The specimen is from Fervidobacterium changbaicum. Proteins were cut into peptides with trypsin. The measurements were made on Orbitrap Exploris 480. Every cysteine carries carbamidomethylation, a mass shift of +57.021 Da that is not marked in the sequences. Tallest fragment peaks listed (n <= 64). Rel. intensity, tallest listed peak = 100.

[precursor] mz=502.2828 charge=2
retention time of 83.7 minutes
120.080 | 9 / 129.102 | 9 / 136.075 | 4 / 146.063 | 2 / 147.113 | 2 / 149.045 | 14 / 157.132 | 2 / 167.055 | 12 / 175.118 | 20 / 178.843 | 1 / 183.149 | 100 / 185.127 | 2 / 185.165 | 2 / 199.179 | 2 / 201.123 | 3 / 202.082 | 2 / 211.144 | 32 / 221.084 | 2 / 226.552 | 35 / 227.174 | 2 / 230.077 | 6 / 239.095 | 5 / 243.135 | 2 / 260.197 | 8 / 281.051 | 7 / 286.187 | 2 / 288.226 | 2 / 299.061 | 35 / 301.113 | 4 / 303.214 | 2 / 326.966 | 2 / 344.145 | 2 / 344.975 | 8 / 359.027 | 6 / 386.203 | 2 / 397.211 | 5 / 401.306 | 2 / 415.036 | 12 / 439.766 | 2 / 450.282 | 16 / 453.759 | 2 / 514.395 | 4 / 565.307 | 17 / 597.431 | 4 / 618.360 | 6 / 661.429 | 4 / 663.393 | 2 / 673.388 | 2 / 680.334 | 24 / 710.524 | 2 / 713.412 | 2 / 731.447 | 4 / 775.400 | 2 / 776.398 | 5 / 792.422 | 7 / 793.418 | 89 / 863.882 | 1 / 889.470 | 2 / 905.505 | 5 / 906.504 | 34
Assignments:
- y1, 175.118
- y2, 303.214
- y3, 450.282
- y4, 565.307
- y5, 680.334
- y6, 793.418
- y6++, 397.211
- y7, 906.504
- y7++, 453.759
- b2, 211.144
- y2-NH3, 286.187
- y6-H2O, 775.400
- y6-NH3, 776.398
- y7-NH3, 889.470
- a2, 183.149
- internal-IL-CO, 199.179
- internal-IL, 227.174
- internal-LDD, 344.145
- Imm-F, 120.080
Peptide: PILDDFKR - 0.80; alternatively PLLDDFKR - 0.20